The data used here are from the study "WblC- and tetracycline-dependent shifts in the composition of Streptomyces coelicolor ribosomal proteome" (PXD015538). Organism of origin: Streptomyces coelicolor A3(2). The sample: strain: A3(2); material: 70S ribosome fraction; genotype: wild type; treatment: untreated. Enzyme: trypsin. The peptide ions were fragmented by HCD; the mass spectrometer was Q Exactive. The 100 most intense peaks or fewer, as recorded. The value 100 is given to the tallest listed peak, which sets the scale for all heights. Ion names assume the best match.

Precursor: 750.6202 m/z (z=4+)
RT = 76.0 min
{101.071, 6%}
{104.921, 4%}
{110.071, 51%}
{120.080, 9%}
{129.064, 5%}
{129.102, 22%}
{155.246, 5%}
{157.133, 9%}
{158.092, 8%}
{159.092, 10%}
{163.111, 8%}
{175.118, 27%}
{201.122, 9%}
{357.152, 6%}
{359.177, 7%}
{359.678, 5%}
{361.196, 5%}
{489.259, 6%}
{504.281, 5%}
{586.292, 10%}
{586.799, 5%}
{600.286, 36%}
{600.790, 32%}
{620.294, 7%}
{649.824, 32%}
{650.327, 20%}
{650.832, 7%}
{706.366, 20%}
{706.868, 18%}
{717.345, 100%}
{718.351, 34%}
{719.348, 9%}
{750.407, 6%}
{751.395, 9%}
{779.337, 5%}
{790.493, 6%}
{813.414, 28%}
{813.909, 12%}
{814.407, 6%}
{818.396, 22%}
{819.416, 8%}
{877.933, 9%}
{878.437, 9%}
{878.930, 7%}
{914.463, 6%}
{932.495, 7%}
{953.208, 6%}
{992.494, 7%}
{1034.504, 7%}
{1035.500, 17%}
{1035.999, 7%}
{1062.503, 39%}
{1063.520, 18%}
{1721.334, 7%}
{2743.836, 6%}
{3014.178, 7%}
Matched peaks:
- Imm-Q, 101.071
- Imm-H, 110.071
- a2, 157.133
- y1-NH3, 158.092
- Imm-W, 159.092
- y1, 175.118
- y5++, 359.177
- y5++ isotope, 359.678
- y2, 361.196
- y3, 489.259
- b10++, 600.286
- b10++ isotope, 600.790
- y4, 620.294
- b11++, 649.824
- b11++ isotope, 650.327
- b11++ 2nd isotope, 650.832
- b12++, 706.366
- b12++ isotope, 706.868
- y5, 717.345
- y5 isotope, 718.351
- y5 2nd isotope, 719.348
- b14++, 813.414
- b14++ isotope, 813.909
- b14++ 2nd isotope, 814.407
- y6, 818.396
- b15++, 877.933
- b15++ isotope, 878.437
What it could be:
1) LAQERTEYAHVIVDEAQDLTPMQWR, probability 0.99
Modified residues: none | Monoisotopic mass: 2998.4607 Da | Precursor error: -3.0 ppm | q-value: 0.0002 | Protein match: Helicase protein (SCO2952, Q9L1U3) | Precursor neutral mass: 2998.452 Da | Order not fixed by the main ion series: L1-H10, V13-D14, A16-L19